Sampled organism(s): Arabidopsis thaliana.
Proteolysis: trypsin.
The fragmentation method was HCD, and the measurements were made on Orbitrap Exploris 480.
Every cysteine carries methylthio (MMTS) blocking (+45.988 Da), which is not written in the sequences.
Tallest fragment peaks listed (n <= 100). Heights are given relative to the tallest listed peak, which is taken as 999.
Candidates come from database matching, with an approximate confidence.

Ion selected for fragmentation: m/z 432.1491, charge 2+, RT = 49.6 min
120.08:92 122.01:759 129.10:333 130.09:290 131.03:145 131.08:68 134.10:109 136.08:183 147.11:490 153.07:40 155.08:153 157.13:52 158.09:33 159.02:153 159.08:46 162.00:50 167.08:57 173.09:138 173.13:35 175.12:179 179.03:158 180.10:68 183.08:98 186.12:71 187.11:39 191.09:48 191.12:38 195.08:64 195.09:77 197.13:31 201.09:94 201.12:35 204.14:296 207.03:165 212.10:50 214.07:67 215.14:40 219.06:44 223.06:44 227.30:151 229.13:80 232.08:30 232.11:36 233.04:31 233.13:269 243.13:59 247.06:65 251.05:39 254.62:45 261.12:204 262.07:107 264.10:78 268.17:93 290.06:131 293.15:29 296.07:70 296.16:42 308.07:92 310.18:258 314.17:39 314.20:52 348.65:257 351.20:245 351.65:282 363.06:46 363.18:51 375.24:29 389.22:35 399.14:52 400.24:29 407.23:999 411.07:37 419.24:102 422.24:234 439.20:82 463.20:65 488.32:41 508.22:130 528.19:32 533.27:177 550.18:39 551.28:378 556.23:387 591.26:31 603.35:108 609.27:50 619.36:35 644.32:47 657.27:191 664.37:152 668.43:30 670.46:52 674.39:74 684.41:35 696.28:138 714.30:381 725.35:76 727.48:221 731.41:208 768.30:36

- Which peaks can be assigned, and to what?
  147.11 is y1+ +K; 310.18 is y2+ +Y; 407.23 is y3+ +P; 556.23 is y4+ +C; 657.27 is y5+ +T; 714.30 is y6+ +G; 207.03 is b2+ +CG; 308.07 is b3+ +T; 129.10 is y1-H2O+; 130.09 is y1-NH3+; 293.15 is y2-NH3+; 389.22 is y3-H2O+; 696.28 is y6-H2O+; 348.65 is y6-H2O++; 290.06 is b3-H2O+; 122.01 is a1+; 179.03 is a2+; 136.08 is immonium Y

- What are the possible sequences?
  CGTCPYK
Assignment confidence: 0.99
Alternative assignments: none found

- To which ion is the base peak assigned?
  Assignment for m/z 407.23: y3+, i.e. the last 3 residues (PYK), charge 1+.

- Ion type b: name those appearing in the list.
  b2 and b3.

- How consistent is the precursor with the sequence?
  Referenced to the computed m/z of 432.1496, the error is -1.1 ppm.